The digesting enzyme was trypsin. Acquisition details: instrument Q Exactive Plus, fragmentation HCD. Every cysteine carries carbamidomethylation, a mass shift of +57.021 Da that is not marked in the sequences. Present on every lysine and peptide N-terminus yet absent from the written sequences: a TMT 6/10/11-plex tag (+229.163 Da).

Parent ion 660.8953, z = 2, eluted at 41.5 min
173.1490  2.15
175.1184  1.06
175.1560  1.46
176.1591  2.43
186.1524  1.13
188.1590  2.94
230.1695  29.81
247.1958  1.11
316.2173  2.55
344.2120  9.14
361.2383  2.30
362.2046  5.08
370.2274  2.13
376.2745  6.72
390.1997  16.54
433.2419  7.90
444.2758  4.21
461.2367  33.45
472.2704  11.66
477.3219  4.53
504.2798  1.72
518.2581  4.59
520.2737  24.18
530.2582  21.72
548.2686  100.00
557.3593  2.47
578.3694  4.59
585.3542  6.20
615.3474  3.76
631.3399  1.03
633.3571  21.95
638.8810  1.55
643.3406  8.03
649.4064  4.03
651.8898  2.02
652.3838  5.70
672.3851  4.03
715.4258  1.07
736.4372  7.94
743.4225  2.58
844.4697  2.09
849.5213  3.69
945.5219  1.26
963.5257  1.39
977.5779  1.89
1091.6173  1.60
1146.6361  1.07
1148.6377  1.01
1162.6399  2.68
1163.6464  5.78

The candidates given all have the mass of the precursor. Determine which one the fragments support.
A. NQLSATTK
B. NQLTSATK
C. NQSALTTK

Choose A, NQLSATTK.

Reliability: 99%
Explained peaks:
230.1695,intact tag
316.2173,a1
344.2120,b1
376.2745,y1
444.2758,a2
472.2704,b2
477.3219,y2
557.3593,a3
578.3694,y3
585.3542,b3
649.4064,y4
651.8898,precursor-H2O++
652.3838,precursor-NH3++
672.3851,b4
715.4258,a5
736.4372,y5
743.4225,b5
844.4697,b6
849.5213,y6
945.5219,b7
977.5779,y7